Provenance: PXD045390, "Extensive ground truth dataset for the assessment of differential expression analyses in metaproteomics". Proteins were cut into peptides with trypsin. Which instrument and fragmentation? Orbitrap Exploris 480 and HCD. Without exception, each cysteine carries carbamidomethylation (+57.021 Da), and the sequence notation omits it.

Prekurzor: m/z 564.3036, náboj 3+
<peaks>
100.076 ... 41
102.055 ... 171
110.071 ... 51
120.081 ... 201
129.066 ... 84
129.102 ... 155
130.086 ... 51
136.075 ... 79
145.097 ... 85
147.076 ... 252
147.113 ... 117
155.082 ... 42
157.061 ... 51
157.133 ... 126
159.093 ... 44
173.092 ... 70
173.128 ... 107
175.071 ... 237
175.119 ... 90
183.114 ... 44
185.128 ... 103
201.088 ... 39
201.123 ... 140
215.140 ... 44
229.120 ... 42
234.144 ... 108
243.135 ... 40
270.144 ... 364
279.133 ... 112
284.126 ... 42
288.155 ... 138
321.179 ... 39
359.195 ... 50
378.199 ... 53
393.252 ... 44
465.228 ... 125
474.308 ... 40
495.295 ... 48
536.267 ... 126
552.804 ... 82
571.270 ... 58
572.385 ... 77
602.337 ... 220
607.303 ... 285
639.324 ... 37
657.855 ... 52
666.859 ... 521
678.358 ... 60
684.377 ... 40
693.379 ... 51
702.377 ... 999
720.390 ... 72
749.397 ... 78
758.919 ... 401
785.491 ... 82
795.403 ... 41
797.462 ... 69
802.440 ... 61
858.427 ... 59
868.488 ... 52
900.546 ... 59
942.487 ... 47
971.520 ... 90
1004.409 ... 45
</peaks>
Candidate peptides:
1. SSLAEVDRLLAASGSSK, high, 99%
Mods: none | Elemental formula: C70H123N21O27 | Precursor mass error: -0.4 ppm | Intensity explained: 76% | Backbone bonds with an ion: 16 of 16 | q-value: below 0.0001
Fragment assignments: y1 at 147.11, y2 at 234.14, y3 at 321.18, y4 at 378.20, y5 at 465.23, y6 at 536.27, y7 at 607.30, y8 at 720.39, y10 2+ at 495.30, y11 2+ at 552.80, y12 2+ at 602.34, y13 2+ at 666.86, y14 2+ at 702.38, y15 2+ at 758.92, y16 2+ at 802.44, b2 at 175.07, b3 at 288.16, b4 at 359.20, b8 at 858.43, b9 at 971.52, y1-H2O at 129.10, y1-NH3 at 130.09, y13-H2O 2+ at 657.86, y14-H2O 2+ at 693.38, b2-H2O at 157.06, b3-H2O at 270.14, a2 at 147.08, internal LA-CO at 157.13, internal AE-CO at 173.09, internal SL-CO at 173.13, internal SL-H2O at 183.11, internal LA at 185.13, internal AE at 201.09, internal SL at 201.12, internal EV at 229.12, immonium E at 102.06